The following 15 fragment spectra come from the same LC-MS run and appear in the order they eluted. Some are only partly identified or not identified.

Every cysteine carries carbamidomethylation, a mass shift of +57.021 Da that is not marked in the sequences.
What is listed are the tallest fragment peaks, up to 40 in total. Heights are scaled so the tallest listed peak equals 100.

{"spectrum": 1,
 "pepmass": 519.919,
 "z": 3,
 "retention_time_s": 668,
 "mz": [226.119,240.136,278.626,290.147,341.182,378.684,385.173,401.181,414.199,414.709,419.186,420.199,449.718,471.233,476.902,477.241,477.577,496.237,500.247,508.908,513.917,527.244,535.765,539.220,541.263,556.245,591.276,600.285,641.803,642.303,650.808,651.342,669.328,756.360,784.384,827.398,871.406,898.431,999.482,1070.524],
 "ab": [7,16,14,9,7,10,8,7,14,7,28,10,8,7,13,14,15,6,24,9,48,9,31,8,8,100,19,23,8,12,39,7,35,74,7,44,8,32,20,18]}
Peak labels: y4+ 556.245 | y6+ 756.360 | parent-H2O+++ 513.917 | y7+ 827.398 | y12++ 650.808 | y5+ 669.328 | y8+ 898.431 | y10++ 535.765 | y3+ 419.186 | y9++ 500.247 | y11++ 600.285 | y9+ 999.482 | y11-H2O++ 591.276 | y10+ 1070.524 | b2-H2O+ 240.136 | y13+++ 2nd isotope 477.577 | y4++ 278.626 | y13+++ isotope 477.241 | y7++ 414.199 | y13+++ 476.902 | b6-H2O+ 642.303 | y6++ 378.684 | y2+ 290.147 | b9-H2O+ 871.406 | b5-H2O+ 541.263 | y8++ 449.718 | y12-H2O++ 641.803 | y4-NH3+ 539.220 | y3-H2O+ 401.181 | b8-H2O+ 784.384 | b3-H2O+ 341.182
Likeliest peptide: EKTEATAASIHEDR
Posterior probability: 99%
PTMs: none

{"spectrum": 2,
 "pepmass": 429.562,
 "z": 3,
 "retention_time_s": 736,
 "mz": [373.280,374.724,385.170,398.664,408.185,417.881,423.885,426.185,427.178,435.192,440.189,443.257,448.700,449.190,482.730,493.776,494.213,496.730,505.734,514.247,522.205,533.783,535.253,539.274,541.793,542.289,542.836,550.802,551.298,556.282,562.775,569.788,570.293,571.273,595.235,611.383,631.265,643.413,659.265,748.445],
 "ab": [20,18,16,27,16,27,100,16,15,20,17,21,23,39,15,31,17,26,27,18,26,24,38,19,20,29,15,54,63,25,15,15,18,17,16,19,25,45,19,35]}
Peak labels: parent-NH3+++ 423.885 | y9++ 550.802 | b7-NH3++ 449.190 | y6+ 748.445 | y8++ 493.776 | y9-NH3++ 542.289 | b8-NH3++ 505.734 | b6-NH3++ 398.664 | b4-NH3+ 522.205 | b7-H2O++ 448.700 | y7++ 443.257 | y3+ 373.280 | y9-H2O++ 541.793 | y5+ 611.383 | b5-NH3+ 659.265 | b8++ 514.247 | y6++ 374.724
Likeliest peptide: WNTHHHTLLK
Posterior probability: 99%
PTMs: none

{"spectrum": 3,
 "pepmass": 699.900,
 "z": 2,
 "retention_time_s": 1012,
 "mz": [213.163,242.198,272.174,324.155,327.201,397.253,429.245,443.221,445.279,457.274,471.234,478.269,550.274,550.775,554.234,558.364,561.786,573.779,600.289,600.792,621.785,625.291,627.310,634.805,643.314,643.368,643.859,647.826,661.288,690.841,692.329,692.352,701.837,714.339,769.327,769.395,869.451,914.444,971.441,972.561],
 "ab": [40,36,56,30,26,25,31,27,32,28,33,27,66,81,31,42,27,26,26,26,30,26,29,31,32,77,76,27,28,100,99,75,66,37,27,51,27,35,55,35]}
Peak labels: y11++ 643.368 | y5+ 558.364 | y4+ 445.279 | b5+ 600.289
Likeliest peptide: LKNEDQIIVAQK
Posterior probability: 90%
PTMs: none

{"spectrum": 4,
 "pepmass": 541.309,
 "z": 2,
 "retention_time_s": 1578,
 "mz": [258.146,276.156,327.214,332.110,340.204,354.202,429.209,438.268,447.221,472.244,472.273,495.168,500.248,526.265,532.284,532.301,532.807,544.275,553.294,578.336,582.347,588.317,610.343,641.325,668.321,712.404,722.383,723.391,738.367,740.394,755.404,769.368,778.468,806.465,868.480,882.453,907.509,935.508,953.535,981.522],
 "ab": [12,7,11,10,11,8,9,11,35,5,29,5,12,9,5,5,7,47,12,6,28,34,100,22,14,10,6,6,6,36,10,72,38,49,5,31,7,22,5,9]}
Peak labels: b5+ 610.343 | b7+ 806.465 | a7+ 778.468 | y4+ 472.273 | a5+ 582.347 | y5-NH3+ 641.325 | b8+ 935.508 | y2-H2O+ 258.146 | b3+ 327.214 | y6+ 755.404 | b6++ 354.202 | a8+ 907.509 | parent-NH3++ 532.807 | y2+ 276.156 | parent-H2O++ 532.301 | y7+ 868.480
Likeliest peptide: GRLPWPVEK
Posterior probability: 99%
PTMs: none

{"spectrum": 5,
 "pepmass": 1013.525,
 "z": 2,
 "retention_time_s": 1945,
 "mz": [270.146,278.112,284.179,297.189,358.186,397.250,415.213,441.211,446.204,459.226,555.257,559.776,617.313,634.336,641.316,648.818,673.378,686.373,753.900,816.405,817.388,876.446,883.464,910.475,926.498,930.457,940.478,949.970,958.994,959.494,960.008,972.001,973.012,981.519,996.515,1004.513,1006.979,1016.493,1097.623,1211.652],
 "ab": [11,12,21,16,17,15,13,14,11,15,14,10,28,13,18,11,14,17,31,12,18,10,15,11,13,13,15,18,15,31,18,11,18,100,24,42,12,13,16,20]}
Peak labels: parent-H2O++ 1004.513 | y10+ 1211.652 | b3+ 358.186 | y9+ 1097.623 | y3+ 397.250 | b4+ 459.226 | b16++ 940.478 | b4-H2O+ 441.211 | b5-H2O+ 555.257
Likeliest peptide: M(+15.99)PLTNLENPQVYNVIHK
Posterior probability: 90%
PTMs: oxidation on M1

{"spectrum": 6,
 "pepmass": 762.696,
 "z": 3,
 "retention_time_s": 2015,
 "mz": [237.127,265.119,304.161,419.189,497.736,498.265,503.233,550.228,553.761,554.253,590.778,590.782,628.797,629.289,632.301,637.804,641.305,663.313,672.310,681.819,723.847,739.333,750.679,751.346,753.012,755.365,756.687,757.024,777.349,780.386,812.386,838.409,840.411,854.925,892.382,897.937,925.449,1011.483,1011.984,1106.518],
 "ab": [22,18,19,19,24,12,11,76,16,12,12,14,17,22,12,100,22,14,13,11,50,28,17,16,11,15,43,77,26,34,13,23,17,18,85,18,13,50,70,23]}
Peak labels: parent-NH3+++ 757.024 | y19++ isotope 1011.984 | y13++ 723.847 | y19++ 1011.483 | parent-H2O+++ 756.687 | y14++ 780.386 | a2+ 237.127 | b2+ 265.119
Likeliest peptide: TYGGNSFIGTSNVHFAMVNNR
Posterior probability: 60%

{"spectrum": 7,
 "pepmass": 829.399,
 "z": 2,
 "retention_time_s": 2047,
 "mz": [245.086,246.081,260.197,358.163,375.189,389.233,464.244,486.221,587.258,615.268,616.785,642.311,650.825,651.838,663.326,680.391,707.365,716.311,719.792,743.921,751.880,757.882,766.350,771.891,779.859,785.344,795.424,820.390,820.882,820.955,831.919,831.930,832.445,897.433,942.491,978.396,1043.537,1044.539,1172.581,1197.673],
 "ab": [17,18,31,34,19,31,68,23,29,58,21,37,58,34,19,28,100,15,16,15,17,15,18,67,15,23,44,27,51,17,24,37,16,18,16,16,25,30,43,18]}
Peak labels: y11++ 707.365 | y12++ 771.891 | y10++ 650.825 | b5+ 615.268 | parent-NH3++ 820.882 | y6+ 795.424 | y9+ 1172.581 | y10-NH3++ 642.311 | b3+ 358.163 | y2+ 260.197 | y3+ 389.233 | y8+ isotope 1044.539 | y5+ 680.391 | parent-H2O++ 820.390 | y8+ 1043.537 | b4+ 486.221 | b8+ 978.396 | y7+ 942.491 | b6+ 716.311
Likeliest peptide: DELQETFDKYELK
Posterior probability: 99%
PTMs: none

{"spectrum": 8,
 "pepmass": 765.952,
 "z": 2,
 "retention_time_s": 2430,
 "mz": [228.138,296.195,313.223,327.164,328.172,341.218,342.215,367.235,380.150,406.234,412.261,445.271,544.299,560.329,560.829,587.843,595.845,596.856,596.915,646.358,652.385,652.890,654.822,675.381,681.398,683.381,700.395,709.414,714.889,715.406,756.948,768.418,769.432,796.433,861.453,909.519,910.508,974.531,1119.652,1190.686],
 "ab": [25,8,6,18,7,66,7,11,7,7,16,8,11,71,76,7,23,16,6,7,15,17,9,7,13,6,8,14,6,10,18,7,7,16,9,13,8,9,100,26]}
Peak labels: y10+ 1119.652 | y10++ isotope 560.829 | y10++ 560.329 | b3+ 341.218 | y11+ 1190.686 | b2+ 228.138 | y11++ 595.845 | parent-H2O++ 756.948 | y12++ isotope 652.890 | b4+ 412.261 | y7+ 796.433 | y12++ 652.385 | y13++ 709.414 | y8+ 909.519 | y6+ 681.398 | y4+ 445.271 | y13-H2O++ 700.395 | int(PLLDHV) 675.381 | a3+ 313.223
Likeliest peptide: LNLAPLLDHVNAIK
Posterior probability: 99%
PTMs: none

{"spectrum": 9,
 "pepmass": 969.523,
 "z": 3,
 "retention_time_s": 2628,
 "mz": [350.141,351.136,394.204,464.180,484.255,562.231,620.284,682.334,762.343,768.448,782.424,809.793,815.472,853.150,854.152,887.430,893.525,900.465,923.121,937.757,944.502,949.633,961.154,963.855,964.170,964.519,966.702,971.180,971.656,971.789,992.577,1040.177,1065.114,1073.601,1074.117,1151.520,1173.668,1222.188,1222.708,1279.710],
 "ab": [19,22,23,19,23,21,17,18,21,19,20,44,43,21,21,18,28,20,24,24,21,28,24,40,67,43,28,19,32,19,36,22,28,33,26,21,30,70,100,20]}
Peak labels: y22++ 1222.188 | parent-NH3+++ 963.855 | y19++ 1073.601 | y21++ 1173.668 | y19-NH3++ 1065.114 | b17++ 944.502 | y23+++ 853.150 | b3+ 350.141 | b4+ 464.180
Likeliest peptide: GEYNPSLYPTQLIKPVSGELVFLVDK
Posterior probability: 60%

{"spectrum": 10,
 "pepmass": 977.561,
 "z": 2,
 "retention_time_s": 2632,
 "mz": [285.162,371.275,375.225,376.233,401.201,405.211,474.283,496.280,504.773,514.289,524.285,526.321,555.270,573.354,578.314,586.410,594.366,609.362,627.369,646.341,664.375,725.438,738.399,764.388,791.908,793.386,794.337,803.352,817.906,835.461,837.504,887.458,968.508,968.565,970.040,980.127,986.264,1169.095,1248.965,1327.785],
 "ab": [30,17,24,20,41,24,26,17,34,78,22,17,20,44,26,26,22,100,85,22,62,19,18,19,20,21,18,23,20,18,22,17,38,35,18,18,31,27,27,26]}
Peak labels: b6-H2O+ 609.362 | b6+ 627.369 | b5+ 514.289 | y12++ 664.375 | int(TALD) 401.201 | parent-H2O++ 968.565 | b8+ 837.504 | b5-H2O+ 496.280
Likeliest peptide: LTALDLPLSEDSLNVIIK
Posterior probability: 60%

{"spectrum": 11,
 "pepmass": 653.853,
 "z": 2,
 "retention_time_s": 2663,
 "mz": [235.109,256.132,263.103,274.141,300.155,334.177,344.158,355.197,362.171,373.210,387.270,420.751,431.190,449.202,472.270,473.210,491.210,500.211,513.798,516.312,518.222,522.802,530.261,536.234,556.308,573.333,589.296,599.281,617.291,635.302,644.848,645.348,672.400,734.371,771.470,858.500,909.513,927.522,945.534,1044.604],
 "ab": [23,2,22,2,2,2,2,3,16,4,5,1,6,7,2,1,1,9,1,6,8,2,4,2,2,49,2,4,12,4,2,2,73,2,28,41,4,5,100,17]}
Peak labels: y9+ 945.534 | y6+ 672.400 | y5+ 573.333 | y8+ 858.500 | y7+ 771.470 | a2+ 235.109 | b2+ 263.103 | y10+ 1044.604 | b3+ 362.171 | b6-H2O+ 617.291 | b5-H2O+ 518.222 | b4+ 449.202 | y4+ 516.312 | b4-H2O+ 431.190 | y9-H2O+ 927.522 | y3+ 387.270 | b6+ 635.302 | int(VSSV) 373.210 | y10++ 522.802 | b5+ 536.234 | b7+ 734.371 | b3-H2O+ 344.158 | a3+ 334.177 | int(GEI) 300.155 | y5-NH3+ 556.308 | parent-H2O++ 644.848 | int(VSS) 274.141 | y10-H2O++ 513.798 | y8-H2O++ 420.751
Likeliest peptide: DFVSSVVGEIVR
Posterior probability: 99%
PTMs: none

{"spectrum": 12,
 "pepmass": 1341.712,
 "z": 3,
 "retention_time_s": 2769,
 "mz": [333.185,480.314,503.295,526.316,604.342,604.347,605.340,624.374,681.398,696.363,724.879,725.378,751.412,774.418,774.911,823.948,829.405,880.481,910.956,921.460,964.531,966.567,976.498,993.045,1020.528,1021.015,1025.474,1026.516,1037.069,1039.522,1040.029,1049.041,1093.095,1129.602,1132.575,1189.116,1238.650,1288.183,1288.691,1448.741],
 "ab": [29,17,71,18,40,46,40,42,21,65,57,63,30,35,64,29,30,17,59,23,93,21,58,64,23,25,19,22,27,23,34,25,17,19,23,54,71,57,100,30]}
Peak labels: y19++ 964.531 | y5+ 503.295 | y13++ 696.363 | y20++ 993.045 | y14++ isotope 725.378 | y14++ 724.879 | y6+ 604.342 | y15++ 774.418 | y14+ 1448.741 | y7+ 751.412 | b9+ 829.405 | y16++ 823.948 | y3+ 333.185 | y17++ 880.481 | y22++ 1093.095
Likeliest peptide: VTLGAGNTDPVYTYTLTALSGPALVVGPQTSNLFTGLSAR
Posterior probability: 90%
PTMs: none

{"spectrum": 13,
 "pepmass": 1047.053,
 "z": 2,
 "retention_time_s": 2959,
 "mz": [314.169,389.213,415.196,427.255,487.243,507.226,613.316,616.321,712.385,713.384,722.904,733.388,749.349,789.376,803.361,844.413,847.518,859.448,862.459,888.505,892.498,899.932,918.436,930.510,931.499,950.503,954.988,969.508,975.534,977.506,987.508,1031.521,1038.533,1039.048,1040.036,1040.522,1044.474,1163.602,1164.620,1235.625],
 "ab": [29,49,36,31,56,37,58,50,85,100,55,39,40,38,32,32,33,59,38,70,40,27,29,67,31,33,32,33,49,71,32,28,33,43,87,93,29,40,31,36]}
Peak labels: b7+ 712.385 | y10+ 888.505 | b8+ 859.448 | b6+ 613.316 | y11+ 975.534 | y13+ 1163.602 | b10-H2O+ 969.508 | parent-NH3++ 1038.533 | y20++ 954.988 | b10+ 987.508 | b4+ 427.255 | int(ALE) 314.169
Likeliest peptide: LALEEGVFAGMSSGGSVAVALK
Posterior probability: 90%
PTMs: none

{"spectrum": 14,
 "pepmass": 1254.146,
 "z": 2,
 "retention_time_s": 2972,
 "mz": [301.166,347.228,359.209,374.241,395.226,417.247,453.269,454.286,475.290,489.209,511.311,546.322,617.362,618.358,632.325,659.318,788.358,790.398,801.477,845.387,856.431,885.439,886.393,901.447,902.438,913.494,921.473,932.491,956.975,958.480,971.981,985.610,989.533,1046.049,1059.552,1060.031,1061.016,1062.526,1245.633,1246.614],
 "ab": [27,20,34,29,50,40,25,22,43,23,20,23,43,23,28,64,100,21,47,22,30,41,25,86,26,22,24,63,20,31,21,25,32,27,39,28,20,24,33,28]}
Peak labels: b8+ 788.358 | b9+ 901.447 | b7+ 659.318 | y8+ 801.477 | y4+ 475.290 | y6+ 617.362 | parent-NH3++ 1245.633 | b10+ 958.480 | y10+ 985.610 | y5+ 546.322 | b5+ 489.209 | y3+ 347.228
Likeliest peptide: ASMQAGIEIGFDSNTALAIAAQTVK
Posterior probability: 90%
PTMs: none

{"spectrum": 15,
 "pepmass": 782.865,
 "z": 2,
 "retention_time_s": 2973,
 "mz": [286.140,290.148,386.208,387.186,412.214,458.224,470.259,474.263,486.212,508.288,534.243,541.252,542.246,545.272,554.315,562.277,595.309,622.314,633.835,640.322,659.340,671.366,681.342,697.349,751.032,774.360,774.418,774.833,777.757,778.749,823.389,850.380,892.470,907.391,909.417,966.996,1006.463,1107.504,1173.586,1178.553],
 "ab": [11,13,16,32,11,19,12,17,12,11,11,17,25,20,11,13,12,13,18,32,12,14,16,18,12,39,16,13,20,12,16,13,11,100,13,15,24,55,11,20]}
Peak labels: y7+ 907.391 | y9+ 1107.504 | parent-NH3++ 774.360 | b7-H2O+ 640.322 | b4+ 387.186 | y8+ 1006.463 | y10+ 1178.553 | b5+ 458.224 | b8-H2O+ 697.349 | b6-H2O+ 541.252 | y6+ 850.380 | b3+ 286.140
Likeliest peptide: GEVTATVGSYDFYR
Posterior probability: 90%
PTMs: none

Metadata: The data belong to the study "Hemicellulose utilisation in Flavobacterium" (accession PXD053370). Species of origin: Flavobacterium sp. F52. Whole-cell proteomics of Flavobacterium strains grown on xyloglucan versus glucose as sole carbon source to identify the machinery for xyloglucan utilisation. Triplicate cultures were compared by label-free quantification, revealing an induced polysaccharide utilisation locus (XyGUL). Experimental condition: strain: DSM2064 (UW101); material: whole cells; medium: minimal A medium with xyloglucan. Proteins were cut into peptides with trypsin. The instrument used was Orbitrap Fusion.